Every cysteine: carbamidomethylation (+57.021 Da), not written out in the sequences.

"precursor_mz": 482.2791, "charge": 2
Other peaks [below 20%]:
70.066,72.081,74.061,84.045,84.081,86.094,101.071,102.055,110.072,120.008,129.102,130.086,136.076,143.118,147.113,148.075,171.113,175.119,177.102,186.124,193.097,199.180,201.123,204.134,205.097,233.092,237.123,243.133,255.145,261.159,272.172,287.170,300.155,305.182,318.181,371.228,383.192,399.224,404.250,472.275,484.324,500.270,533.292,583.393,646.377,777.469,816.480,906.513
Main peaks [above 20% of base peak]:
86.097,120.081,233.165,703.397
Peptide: FLGLEVTGK
How sure: very strong
PTMs: none | Elemental formula: C45H74N10O13 | Calculated mass: 962.5437 Da | Error: -0.0 ppm | Bonds covered: 8 of 8 | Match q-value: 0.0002 | Neutral mass: 962.544 Da | Residues the ladder does not order: none
Annotated peaks:
120.08  immonium F
86.10  immonium L/I
233.17  a2
703.40  y7
305.18  y3
72.08  immonium V
300.16  internal GLE
171.11  internal LG
261.16  b2
129.10  y1-H2O
204.13  y2
84.08  immonium K-NH3
404.25  y4
143.12  internal LG-CO
147.11  y1
533.29  y5
816.48  y8
84.05  immonium E-H2O
318.18  b3
74.06  immonium T
186.12  y2-H2O
102.06  immonium E
201.12  internal VT
399.22  internal GLEV
646.38  y6
243.13  internal LE
130.09  y1-NH3
287.17  y3-H2O

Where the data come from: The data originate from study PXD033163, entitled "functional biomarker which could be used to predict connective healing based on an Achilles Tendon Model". Sample: Homo sapiens. The sample: material: Achilles tendon biopsy; clinical group: acute Achilles tendon rupture; method: C18 nanoLC, Q Exactive HF, data-dependent HCD. Proteins were cut into peptides with trypsin. How were the ions fragmented? By HCD.